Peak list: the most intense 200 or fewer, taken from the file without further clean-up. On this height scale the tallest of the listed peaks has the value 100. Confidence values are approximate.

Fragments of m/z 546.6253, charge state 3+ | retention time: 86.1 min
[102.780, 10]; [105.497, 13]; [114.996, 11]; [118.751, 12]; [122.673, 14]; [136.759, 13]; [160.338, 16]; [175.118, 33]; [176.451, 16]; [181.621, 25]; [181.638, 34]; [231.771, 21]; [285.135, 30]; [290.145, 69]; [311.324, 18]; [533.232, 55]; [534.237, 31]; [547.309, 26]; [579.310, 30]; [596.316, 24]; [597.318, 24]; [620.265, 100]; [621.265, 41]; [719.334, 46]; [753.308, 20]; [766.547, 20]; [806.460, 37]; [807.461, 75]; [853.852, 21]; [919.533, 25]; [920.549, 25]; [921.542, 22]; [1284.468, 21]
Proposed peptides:
* FHPTLPLIVSGADDR (confident)
Mods: none; Chemical formula: C74H116N20O22; Calculated monoisotopic mass: 1636.8573 Da; Precursor mass error: -2.0 ppm; Bonds covered: 8 of 14; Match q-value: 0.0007; Residues the ladder does not order: F1-H2, P3-L5, P6-L7, G11-D13
Explained peaks: 620.27 y6, 290.15 y2, 533.23 y5, 719.33 y7, 621.27 y6 iso1, 806.46 b7, 175.12 y1, 534.24 y5 iso1, 285.14 b2, 919.53 b8, 596.32 b5

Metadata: Material from Arabidopsis thaliana was analysed. Experimental condition: genotype: DCS2 overexpression (YFP tag); treatment: immunoprecipitation bait DCS2 (YFP tag). Protein cleavage by trypsin. Run on Orbitrap Fusion, fragmented with HCD.